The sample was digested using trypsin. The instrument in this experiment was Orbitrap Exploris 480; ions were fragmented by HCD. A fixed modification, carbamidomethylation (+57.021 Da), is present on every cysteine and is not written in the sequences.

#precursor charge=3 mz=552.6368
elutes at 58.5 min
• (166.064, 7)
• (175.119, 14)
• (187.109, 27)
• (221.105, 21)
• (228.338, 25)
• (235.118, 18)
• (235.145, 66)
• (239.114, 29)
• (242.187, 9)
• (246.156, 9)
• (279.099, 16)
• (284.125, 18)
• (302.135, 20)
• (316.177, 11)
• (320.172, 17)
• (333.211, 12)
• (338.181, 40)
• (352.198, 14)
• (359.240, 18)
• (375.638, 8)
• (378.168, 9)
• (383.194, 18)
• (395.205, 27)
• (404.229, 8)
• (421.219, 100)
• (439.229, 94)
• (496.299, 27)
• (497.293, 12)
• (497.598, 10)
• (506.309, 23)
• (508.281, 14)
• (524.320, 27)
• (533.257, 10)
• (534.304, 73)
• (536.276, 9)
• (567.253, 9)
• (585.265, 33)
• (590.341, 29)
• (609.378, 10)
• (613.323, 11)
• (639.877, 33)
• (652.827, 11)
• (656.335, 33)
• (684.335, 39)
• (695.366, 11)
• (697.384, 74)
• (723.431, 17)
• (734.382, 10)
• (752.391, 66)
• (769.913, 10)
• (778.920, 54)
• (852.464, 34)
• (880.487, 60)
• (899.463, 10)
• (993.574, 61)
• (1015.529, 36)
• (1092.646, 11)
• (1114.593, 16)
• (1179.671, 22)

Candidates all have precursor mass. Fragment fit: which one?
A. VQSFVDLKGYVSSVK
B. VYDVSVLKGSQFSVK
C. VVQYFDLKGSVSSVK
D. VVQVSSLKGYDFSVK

It's B: VYDVSVLKGSQFSVK. Matched ions (b and y): 2 for A, 13 for B, 2 for C and 2 for D.

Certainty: 0.99
Peaks accounted for: a2 235.145 | int. DVS-H2O 284.125 | int. DVS 302.135 | y3 333.211 | b3 378.168 | y9(2+) 497.293 | y11(2+) 590.341 | y12(2+) 639.877 | y6 695.366 | y13(2+) 697.384 | y7-H2O 734.382 | y7 752.391 | y14-H2O(2+) 769.913 | y14(2+) 778.920 | y8 880.487 | y9 993.574 | y10 1092.646 | y11 1179.671
Likely also present: DREPSVPHFKPEVQVYENIHLAR [z=5] - y1 175.119 | y2 246.156 | y3 359.240 | y4 496.299 | b5 585.265 | b6 684.335 | y6 723.431 | y7 852.464 | y8 1015.529